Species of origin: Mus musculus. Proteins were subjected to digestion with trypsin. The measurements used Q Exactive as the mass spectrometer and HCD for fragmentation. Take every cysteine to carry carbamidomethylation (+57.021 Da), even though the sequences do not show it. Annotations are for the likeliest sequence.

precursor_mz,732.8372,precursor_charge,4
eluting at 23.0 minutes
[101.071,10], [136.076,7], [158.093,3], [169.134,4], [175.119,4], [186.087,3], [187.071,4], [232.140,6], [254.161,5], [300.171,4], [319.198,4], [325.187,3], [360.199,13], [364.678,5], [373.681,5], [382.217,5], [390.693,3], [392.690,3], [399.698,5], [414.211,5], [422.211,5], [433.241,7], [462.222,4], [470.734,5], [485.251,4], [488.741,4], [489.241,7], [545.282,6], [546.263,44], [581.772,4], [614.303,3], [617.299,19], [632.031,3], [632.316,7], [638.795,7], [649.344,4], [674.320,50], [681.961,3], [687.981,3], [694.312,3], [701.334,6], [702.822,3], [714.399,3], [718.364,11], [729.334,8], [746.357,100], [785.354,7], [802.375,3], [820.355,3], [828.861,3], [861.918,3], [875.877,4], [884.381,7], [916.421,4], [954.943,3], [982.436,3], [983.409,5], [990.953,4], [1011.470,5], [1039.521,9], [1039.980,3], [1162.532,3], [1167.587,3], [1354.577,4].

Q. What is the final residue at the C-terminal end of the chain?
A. R (arginine).

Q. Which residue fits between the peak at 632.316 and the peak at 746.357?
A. Delta = 114.041; match: asparagine (N) (residue mass 114.043).

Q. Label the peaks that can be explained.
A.
y1 +R	175.119
y2 +G	232.140
y3 +Q	360.199
y4 +E	489.241
y5 +G	546.263
y6 +A	617.299
y7 +G	674.320
y8 +Q	802.375
y9 +N	916.421
b2 +RP	254.161
b3 +Q	382.217
b4 +Y	545.282
b5 +S	632.316
b6 +N	746.357
b6²⁺	373.681
b7²⁺ +P	422.211
b8²⁺ +P	470.734
b9 +V	1039.521
b10 +Q	1167.587
y1-NH3	158.093
y8-NH3	785.354
y8-H2O²⁺	392.690
b5-H2O	614.303
b6-NH3	729.334
b6-H2O²⁺	364.678
b8-NH3²⁺	462.222
a6	718.364
QG internal	186.087
GE internal	187.071
PVQ internal	325.187
immonium Q	101.071
immonium Y	136.076

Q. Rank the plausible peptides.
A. RPQYSNPPVQGEVMENADNQGAGEQGR [very high]

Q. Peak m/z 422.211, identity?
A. m/z 422.211 is assigned as b7²⁺, that is, the first 7 residues (RPQYSNP), charge 2+.

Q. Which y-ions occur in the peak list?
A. y1, y2, y3, y4, y5, y6, y7, y8 and y9.

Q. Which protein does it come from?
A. MYB-1a (Ybx1, Q60950), residues 203 to 229.

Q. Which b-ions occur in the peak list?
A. b2, b3, b4, b5, b6, b7, b8, b9 and b10.